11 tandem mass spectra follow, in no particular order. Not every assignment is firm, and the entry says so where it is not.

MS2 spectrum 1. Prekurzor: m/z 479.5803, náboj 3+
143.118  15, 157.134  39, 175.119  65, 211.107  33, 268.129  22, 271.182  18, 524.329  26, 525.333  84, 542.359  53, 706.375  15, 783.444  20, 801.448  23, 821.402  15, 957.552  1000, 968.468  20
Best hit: FSDVHVTDQLFK with an M+1 precursor (doubtful)
Identified fragments: none

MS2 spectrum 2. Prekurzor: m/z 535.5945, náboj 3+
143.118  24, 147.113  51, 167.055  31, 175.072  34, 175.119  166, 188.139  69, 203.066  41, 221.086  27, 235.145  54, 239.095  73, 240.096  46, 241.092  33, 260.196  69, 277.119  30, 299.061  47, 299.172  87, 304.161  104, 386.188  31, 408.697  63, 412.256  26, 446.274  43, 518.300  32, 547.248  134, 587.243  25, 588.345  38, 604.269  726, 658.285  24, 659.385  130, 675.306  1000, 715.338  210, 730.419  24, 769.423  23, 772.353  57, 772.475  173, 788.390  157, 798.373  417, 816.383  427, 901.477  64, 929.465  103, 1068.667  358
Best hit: DSLRNETIAGNEER with an M+1 precursor (confident)
Protein match: Kinesin-like protein klp-19 (klp-19, O45935)
Identified fragments: 175.07 -> a2; 175.12 -> y1; 203.07 -> b2; 304.16 -> y2; 386.19 -> y7-NH3 2+; 408.70 -> b7 2+; 547.25 -> y4; 587.24 -> y5-NH3; 604.27 -> y5; 658.29 -> y6-NH3; 675.31 -> y6; 715.34 -> b6; 788.39 -> y7; 798.37 -> b7-H2O; 816.38 -> b7; 901.48 -> a8; 929.47 -> b8

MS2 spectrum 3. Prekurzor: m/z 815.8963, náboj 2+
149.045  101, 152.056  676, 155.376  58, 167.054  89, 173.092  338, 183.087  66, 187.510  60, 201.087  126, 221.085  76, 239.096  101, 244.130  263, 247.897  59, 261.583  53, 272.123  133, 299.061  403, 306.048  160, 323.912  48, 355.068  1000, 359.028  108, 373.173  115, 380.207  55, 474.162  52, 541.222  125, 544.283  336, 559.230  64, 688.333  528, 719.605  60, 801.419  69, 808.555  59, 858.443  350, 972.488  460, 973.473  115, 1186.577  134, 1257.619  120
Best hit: TAAEADVNGLGSPSANR with an M+1 precursor (confident)
Protein match: High mobility group protein hmg-12 (hmg-12, G5EDQ2)
Identified fragments: 173.09 -> b2; 201.09 -> internal-AE; 244.13 -> b3; 272.12 -> internal-AAE; 373.17 -> b4; 541.22 -> b6-H2O; 544.28 -> y5; 559.23 -> b6; 688.33 -> y7; 801.42 -> y8; 858.44 -> y9; 972.49 -> y10; 1186.58 -> y12; 1257.62 -> y13

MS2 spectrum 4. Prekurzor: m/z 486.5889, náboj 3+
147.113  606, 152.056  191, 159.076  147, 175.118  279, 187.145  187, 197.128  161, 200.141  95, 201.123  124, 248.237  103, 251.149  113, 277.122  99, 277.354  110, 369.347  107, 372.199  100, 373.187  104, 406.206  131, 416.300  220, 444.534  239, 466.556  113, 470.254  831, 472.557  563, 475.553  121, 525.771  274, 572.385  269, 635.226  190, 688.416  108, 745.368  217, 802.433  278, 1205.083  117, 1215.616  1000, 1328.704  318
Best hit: GALFEHDDGVIRK with an M+1 precursor (confident)
Protein match: Cell division cycle protein 27 homolog (mat-1, Q9N593)
Identified fragments: 147.11 -> y1; 200.14 -> y3-NH3 2+; 416.30 -> y3; 470.25 -> y8 2+; 525.77 -> y9-H2O 2+; 572.39 -> y5; 802.43 -> y7; 1215.62 -> y10; 1328.70 -> y11

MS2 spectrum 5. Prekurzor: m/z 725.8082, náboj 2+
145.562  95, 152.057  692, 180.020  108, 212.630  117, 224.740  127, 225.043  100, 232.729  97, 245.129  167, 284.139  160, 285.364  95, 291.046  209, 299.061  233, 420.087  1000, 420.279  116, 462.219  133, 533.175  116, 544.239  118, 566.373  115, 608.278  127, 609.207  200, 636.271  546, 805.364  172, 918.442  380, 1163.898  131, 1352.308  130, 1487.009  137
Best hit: C[+39.9949]M[+15.9949]ELIDEVAEDK (tentative)
Identified fragments: 291.05 -> b2; 420.09 -> b3; 462.22 -> y4; 533.18 -> b4; 805.36 -> y7; 918.44 -> y8

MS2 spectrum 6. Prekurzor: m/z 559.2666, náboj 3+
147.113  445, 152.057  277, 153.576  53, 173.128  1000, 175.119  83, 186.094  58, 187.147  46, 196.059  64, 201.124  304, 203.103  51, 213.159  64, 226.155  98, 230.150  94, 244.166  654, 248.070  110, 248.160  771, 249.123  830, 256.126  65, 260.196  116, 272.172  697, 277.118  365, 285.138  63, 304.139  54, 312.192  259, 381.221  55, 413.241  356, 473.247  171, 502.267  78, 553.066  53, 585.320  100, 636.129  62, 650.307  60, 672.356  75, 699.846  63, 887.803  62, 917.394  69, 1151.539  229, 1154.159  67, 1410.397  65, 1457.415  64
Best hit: FEVFHNNNSGFHPK with an M+2 precursor (confident)
Protein match: F-box domain-containing protein (CELE_F08F3.6, Q22946)
Identified fragments: 147.11 -> y1; 226.16 -> y2-H2O; 244.17 -> y2; 249.12 -> a2; 277.12 -> b2; 381.22 -> y3; 585.32 -> y5; 672.36 -> y6; 1151.54 -> y10

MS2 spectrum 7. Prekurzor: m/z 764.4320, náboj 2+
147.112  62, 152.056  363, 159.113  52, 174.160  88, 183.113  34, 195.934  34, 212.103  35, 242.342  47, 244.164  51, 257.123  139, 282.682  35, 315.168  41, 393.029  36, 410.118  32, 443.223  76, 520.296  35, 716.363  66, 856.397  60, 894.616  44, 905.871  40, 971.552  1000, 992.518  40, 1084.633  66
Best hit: SVQQLPSVIAESIR with an M+1 precursor (tentative)
Identified fragments: 159.11 -> a2; 257.12 -> internal-QQ; 315.17 -> b3; 443.22 -> b4; 971.55 -> y9; 1084.63 -> y10

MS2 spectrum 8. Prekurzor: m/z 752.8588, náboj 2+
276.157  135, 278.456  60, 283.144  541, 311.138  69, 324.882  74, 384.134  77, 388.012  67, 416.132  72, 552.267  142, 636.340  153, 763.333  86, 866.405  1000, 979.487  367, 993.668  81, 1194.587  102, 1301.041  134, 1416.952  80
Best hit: FYNTIN[+0.9840]DIQYGR (leaning)
Identified fragments: 283.14 -> a2; 311.14 -> b2; 636.34 -> y5; 866.41 -> y7; 979.49 -> y8; 1194.59 -> y10

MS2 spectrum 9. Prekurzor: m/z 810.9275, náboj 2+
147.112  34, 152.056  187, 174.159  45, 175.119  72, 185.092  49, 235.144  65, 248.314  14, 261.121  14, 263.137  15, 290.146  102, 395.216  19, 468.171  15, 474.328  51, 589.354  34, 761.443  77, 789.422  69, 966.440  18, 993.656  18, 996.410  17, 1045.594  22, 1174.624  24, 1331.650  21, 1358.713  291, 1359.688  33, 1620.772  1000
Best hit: VYPSEGNITAN[+0.9840]TLLK (confident)
Protein match: Probable splicing factor, arginine/serine-rich 7 (rsp-7, O01159)
Identified fragments: 147.11 -> y1; 235.14 -> a2; 263.14 -> b2; 474.33 -> y4; 589.35 -> y5; 761.44 -> y7; 1045.59 -> y10; 1174.62 -> y11; 1358.71 -> y13

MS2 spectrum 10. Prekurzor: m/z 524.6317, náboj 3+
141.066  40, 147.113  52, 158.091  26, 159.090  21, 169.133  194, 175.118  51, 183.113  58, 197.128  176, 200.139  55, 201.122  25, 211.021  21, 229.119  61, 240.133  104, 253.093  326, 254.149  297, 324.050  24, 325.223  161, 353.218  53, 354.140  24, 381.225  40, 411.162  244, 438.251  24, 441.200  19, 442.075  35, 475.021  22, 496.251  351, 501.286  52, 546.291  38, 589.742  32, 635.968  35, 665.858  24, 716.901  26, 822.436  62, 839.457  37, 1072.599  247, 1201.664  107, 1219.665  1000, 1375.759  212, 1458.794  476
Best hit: [+26.0157]-LGGVFAVRPNPGPHK (fairly confident)
Protein match: Small ribosomal subunit protein eS4 (rps-4, Q9N3X2)
Identified fragments: 147.11 -> y1; 169.13 -> a2; 197.13 -> b2; 254.15 -> b3; 325.22 -> a4; 353.22 -> b4; 381.23 -> y3; 438.25 -> y4; 501.29 -> y9 2+; 716.90 -> y14 2+; 1072.60 -> y10; 1219.67 -> y11; 1375.76 -> y13

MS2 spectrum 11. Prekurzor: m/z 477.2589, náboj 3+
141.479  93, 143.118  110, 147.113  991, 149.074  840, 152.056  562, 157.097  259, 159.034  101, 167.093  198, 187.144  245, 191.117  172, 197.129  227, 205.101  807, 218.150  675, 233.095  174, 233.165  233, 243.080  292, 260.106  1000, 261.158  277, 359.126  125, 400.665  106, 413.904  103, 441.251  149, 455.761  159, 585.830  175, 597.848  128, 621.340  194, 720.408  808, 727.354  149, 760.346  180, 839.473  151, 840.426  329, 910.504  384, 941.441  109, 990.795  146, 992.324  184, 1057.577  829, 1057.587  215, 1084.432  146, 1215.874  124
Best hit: MQIFATNH[+57.0215]VIAK (leaning)
Identified fragments: 147.11 -> y1; 218.15 -> y2; 243.08 -> b2-NH3; 260.11 -> b2; 455.76 -> y8 2+; 585.83 -> y10 2+; 839.47 -> y7; 910.50 -> y8; 1057.58 -> y9

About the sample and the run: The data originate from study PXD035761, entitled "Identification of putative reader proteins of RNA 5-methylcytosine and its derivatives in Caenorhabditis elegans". The sample analysed here came from Caenorhabditis elegans. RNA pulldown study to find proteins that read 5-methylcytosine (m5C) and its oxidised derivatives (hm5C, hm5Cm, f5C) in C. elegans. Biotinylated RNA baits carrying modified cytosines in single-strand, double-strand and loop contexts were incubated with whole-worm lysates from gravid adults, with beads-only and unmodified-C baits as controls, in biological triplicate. Whole-worm lysate pulldown with biotinylated modified RNA baits; TCEP reduction, iodoacetamide alkylation, Lys-C/trypsin digestion, C18 desalting; nano RP-LC (50 cm EASY-Spray C18, 4 h gradient) on Q Exactive, DDA top-15 HCD; MaxQuant, iBAQ. Protease used: trypsin. MS/MS acquired on Q Exactive. Fragments with a clear isotope pattern were recalculated as singly charged ions.